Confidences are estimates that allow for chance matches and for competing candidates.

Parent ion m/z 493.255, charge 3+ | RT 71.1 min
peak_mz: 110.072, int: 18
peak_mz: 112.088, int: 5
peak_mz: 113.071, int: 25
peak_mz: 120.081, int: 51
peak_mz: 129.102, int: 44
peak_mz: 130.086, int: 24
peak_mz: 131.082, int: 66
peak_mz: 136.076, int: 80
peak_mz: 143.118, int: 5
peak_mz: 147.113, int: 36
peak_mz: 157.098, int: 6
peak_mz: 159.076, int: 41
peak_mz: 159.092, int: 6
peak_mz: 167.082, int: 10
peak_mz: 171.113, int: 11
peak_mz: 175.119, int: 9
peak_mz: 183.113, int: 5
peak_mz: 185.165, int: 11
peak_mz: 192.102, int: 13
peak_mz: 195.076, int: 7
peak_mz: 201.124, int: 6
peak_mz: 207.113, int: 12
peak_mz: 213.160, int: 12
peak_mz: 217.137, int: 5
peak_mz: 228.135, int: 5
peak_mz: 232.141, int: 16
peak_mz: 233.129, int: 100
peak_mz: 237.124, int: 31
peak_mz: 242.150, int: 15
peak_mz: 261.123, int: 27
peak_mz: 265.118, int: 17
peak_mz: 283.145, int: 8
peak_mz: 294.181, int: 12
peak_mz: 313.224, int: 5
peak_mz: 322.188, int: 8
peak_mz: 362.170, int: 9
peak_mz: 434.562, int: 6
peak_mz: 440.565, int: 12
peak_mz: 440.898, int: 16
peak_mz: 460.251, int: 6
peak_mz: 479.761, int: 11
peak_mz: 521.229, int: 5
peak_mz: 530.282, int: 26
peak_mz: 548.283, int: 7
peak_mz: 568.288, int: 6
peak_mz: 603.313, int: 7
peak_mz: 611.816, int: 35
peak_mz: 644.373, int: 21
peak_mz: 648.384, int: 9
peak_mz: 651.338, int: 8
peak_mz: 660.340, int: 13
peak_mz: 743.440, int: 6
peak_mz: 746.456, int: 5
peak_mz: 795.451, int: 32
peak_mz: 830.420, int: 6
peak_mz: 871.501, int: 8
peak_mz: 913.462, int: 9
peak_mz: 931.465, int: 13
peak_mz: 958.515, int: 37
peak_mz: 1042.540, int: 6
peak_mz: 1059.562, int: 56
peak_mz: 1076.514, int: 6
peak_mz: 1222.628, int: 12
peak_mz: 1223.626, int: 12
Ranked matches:
1. ASPYTYFRPTFK (99%)
PTMs: none | Elemental formula: C72H100N16O18 | Matched intensity: 73% | Bonds covered: 8 of 11 | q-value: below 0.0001 | Measured neutral mass: 1476.743 Da
Peaks accounted for: imm R-NH3 = 112.088; imm F = 120.081; y1-H2O = 129.102; y1-NH3 = 130.086; a2 = 131.082; imm Y = 136.076; y1 = 147.113; b2 = 159.076; a3 = 228.135; internal PY-CO = 233.129; internal YT-CO = 237.124; internal PY = 261.123; internal YT = 265.118; y2 = 294.181; internal PYT = 362.170; y10+++ = 440.565; y10+++ isotope = 440.898; y7++ = 479.761; y8++ = 530.282; internal TYFR = 568.288; y9++ = 611.816; y5 = 648.384; y10-H2O++ = 651.338; y10++ = 660.340; y6 = 795.451; y7 = 958.515; y8-NH3 = 1042.540; y8 = 1059.562; y9 = 1222.628; y9 isotope = 1223.626

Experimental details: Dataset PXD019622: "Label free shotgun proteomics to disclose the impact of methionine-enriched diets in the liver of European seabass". This one is from Dicentrarchus labrax. Experimental condition: material: liver; time: 85 days of feeding. Proteins were proteolysed with trypsin. Instrument of acquisition: Q Exactive.